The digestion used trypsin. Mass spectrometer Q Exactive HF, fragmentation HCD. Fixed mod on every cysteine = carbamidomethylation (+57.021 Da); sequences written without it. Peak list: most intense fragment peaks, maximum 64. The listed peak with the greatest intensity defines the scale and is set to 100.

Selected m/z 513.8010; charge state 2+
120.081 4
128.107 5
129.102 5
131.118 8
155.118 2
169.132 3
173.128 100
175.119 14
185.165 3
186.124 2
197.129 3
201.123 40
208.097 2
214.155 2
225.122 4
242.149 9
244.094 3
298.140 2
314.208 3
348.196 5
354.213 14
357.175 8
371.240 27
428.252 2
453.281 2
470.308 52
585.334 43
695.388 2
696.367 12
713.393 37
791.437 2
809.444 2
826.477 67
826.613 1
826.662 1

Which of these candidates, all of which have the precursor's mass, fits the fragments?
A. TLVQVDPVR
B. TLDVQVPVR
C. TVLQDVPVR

TVLQDVPVR, candidate C. Compare the matched b and y ions: 5 for A, 3 for B and 8 for C.

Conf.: 99%
Peaks accounted for: 173.128: a2, 826.477: y7, 470.308: y4, 585.334: y5, 201.123: b2, 713.393: y6, 371.240: y3, 354.213: y3-NH3, 175.119: y1, 696.367: y6-NH3, 242.149: int. LQ, 357.175: int. LQD, 348.196: y6-H2O²⁺, 197.129: int. VP, 169.132: int. VP-CO, 244.094: int. QD, 314.208: b3, 453.281: y4-NH3, 214.155: int. LQ-CO, 809.444: y7-NH3, 695.388: y6-H2O